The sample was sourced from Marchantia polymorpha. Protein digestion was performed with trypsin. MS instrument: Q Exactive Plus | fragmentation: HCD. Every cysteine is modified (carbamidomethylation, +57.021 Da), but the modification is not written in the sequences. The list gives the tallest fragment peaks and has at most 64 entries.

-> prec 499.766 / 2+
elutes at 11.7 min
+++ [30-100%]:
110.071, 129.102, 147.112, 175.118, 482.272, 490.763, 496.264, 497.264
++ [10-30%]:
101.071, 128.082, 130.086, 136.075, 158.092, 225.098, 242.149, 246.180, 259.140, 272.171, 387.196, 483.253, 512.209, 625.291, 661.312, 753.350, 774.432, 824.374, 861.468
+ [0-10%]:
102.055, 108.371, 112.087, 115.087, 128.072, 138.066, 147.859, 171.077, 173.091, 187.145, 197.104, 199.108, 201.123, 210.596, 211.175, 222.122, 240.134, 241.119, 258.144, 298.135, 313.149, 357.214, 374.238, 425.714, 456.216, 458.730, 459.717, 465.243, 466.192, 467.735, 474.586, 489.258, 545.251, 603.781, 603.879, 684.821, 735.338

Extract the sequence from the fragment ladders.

With a charge of 2+, the precursor at m/z 499.766 amounts to 997.517 Da as a neutral molecule.

Starting from water plus a proton (19.018), the y series reads from the C-terminus:
y1 147.112: +128.094 = K
y2 246.180: +99.068 = V
y3 374.238: +128.058 = Q
y 774.432: +400.194 = a gap that this step does not resolve
y 861.468: +87.036 = S
Subtract the last y ion from the whole peptide (MH+): 137.06 = H

The b series goes from the N-terminus, and its starting value is a proton (1.007):
b2 225.098: +224.091 = maybe H + S; order not shown
b 512.209: +287.111 = maybe T + W; order not shown
b 625.291: +113.082 = L/I
b 753.350: +128.059 = Q
Remaining mass between the last b ion and MH+ - H2O: 227.16 = maybe K + V; order not shown

What the steps support is HS[287.111]LQVK; they leave the rest open. Each L may be isoleucine.

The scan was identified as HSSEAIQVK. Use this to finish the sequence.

The gap of 287.111 is SEA, calculated 287.112.
Total: 997.519 Da calculated, 997.517 Da from the precursor.

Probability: 0.99
Interpreted peaks:
147.11: y(1)
246.18: y(2)
374.24: y(3)
774.43: y(7)
861.47: y(8)
225.10: b(2)
512.21: b(5)
625.29: b(6)
313.15: b(6) 2+
753.35: b(7)
129.10: y(1)-H2O
130.09: y(1)-NH3
357.21: y(3)-NH3
735.34: b(7)-H2O
197.10: a(2)
490.76: prec-H2O 2+
101.07: immonium Q
102.06: immonium E
110.07: immonium H